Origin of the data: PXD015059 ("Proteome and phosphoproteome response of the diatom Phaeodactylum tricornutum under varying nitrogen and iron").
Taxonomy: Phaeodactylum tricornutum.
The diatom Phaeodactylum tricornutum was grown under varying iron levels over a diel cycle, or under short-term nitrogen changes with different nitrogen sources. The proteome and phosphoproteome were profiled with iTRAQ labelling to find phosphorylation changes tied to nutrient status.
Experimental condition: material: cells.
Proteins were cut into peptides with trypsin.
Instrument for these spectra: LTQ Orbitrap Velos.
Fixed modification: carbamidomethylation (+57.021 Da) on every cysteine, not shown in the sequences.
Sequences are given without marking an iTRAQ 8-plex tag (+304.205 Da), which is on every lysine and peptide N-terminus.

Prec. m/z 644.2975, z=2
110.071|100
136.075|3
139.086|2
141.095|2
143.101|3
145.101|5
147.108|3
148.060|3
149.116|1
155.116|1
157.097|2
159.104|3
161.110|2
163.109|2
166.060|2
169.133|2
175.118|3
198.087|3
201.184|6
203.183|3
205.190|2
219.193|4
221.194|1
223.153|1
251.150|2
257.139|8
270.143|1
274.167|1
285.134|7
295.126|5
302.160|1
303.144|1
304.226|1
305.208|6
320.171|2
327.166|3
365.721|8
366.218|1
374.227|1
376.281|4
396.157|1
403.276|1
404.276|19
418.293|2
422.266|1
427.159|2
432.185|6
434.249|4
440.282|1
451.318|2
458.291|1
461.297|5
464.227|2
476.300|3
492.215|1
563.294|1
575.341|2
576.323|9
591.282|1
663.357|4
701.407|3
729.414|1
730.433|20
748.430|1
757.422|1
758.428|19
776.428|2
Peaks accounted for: y1 148.06, y2 295.13, y3 432.19, b1 404.28, b2 461.30, b3 576.32, b5-H3PO4 758.43, a1 376.28, int. LH-CO 223.15, int. LH 251.15, int. HF-CO 257.14, int. HF 285.13, H immonium 110.07, whole tag 305.21
Best candidate: VGDS(+79.97)LHFE
Confidence: 0.98
Not ruled out: none close
Modifications: phosphorylation on S4 | Theoretical neutral mass: 1286.5851 Da | Share of listed intensity explained: 60% | Cleavages seen: 6 of 7 | Organism: Phaeodactylum tricornutum | Neutral mass: 1286.580 Da | Order taken from the database: S4-L5